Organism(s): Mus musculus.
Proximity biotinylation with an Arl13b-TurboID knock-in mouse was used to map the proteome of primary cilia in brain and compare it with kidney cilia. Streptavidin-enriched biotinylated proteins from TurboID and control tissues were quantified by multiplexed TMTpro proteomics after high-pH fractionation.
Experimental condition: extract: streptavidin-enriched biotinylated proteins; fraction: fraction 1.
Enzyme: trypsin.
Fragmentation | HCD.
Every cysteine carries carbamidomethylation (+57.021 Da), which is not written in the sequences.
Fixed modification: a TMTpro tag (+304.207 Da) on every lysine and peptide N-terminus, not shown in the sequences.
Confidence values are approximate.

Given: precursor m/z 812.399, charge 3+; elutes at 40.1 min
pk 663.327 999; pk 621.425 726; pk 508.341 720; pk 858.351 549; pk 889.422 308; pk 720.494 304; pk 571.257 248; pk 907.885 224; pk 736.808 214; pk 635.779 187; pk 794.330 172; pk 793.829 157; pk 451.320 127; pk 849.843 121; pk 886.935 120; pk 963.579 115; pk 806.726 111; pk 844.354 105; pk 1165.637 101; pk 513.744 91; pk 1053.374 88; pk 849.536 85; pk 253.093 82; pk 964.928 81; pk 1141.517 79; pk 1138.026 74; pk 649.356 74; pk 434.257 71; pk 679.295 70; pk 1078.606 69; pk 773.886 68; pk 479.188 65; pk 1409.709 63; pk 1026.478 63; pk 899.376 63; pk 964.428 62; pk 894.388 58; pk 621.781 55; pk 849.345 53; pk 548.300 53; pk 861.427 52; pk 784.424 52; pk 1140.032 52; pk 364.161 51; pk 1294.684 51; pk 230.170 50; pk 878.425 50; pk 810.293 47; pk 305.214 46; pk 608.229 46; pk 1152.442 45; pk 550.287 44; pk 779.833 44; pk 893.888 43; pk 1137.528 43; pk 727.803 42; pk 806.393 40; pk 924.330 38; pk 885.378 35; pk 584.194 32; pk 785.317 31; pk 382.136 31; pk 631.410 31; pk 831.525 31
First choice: ENDPEHDESDNEVLGK
Reliability: secure
Elemental formula: C89[13C]14H161N23[15N]4O40
Intensity explained: 88%
Taxon: Mus musculus
Precursor neutral mass: 2434.175 Da
Peak annotations:
451.320  y1
508.341  y2
621.425  y3
720.494  y4
849.536  y5
963.579  y6
1078.606  y7
1165.637  y8
1294.684  y9
1409.709  y10
773.886  y11^2
886.935  y13^2
434.257  b1
548.300  b2
663.327  b3
889.422  b5
1026.478  b6
513.744  b6^2
1141.517  b7
571.257  b7^2
635.779  b8^2
679.295  b9^2
736.808  b10^2
793.829  b11^2
858.351  b12^2
907.885  b13^2
964.428  b14^2
831.525  y5-H2O
878.425  y13-NH3^2
727.803  b10-H2O^2
785.317  b11-NH3^2
849.345  b12-H2O^2
849.843  b12-NH3^2
899.376  b13-NH3^2
861.427  a5
806.393  precursor-H2O^3
806.726  precursor-NH3^3
253.093  internal-HD
364.161  internal-PEH
382.136  internal-EHD
479.188  internal-DPEH
608.229  internal-PEHDE
305.214  whole tag
794.330  b11^2 M+1
964.928  b14^2 M+1